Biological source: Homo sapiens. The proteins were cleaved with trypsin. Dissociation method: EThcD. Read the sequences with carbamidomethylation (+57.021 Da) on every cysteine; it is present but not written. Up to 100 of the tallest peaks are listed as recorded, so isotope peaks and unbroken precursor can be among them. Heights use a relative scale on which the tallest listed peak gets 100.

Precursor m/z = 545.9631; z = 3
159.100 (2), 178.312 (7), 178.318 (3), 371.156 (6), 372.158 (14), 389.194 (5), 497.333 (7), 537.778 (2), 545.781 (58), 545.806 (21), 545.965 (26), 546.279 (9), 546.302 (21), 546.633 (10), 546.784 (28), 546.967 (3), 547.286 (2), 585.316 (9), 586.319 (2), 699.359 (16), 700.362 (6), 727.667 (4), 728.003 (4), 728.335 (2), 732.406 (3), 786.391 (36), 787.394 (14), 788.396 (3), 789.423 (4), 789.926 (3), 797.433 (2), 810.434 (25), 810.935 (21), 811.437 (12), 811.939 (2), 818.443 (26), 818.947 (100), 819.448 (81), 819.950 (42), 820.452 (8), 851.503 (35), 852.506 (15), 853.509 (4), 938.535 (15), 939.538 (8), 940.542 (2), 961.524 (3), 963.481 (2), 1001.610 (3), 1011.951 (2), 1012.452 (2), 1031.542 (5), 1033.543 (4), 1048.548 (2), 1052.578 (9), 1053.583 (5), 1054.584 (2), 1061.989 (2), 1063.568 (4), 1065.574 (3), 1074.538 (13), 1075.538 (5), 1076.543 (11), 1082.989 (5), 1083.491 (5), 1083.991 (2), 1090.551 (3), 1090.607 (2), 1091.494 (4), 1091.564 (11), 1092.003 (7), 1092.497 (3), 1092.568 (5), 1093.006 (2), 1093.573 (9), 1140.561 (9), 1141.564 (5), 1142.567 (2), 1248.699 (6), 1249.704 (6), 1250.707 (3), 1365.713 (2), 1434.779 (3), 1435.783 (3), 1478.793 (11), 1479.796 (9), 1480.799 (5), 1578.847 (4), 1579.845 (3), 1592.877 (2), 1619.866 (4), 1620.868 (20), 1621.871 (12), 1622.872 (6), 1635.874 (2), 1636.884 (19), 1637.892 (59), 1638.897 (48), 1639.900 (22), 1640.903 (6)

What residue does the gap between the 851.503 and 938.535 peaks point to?
The spacing comes out at 87.032. That corresponds to serine (S), residue mass 87.032.

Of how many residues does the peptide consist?
Residue count: 14.

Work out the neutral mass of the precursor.
It is 1634.867 Da, since (m/z − 1.00728) × 3 gives that value.

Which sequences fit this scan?
1. HAYVPNSAPWKPIR (almost certain, 99%)

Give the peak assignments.
159.100 -> z1; 497.333 -> z4; 851.503 -> z7; 938.535 -> z8; 1052.578 -> z9; 1248.699 -> z11; 389.194 -> c3; 585.316 -> c5; 699.359 -> c6; 786.391 -> c7; 1140.561 -> c10; 1365.713 -> c12; 1478.793 -> c13; 852.506 -> z7+H; 939.538 -> z8+H; 1053.583 -> z9+H; 1249.704 -> z11+H; 545.965 -> precursor 3+; 818.443 -> precursor 2+; 1635.874 -> precursor; 546.302 -> precursor 3+ isotope; 546.633 -> precursor 3+ 2nd isotope; 546.967 -> precursor 3+ 3rd isotope; 586.319 -> c5 isotope; 700.362 -> c6 isotope; 787.394 -> c7 isotope; 788.396 -> c7 2nd isotope; 853.509 -> z7+H isotope; 940.542 -> z8+H isotope; 1054.584 -> z9+H isotope; 1141.564 -> c10 isotope; 1142.567 -> c10 2nd isotope; 1250.707 -> z11+H isotope; 1479.796 -> c13 isotope; 1480.799 -> c13 2nd isotope

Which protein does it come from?
Protein FAM171A1 (FAM171A1, Q5VUB5), residues 93 to 106.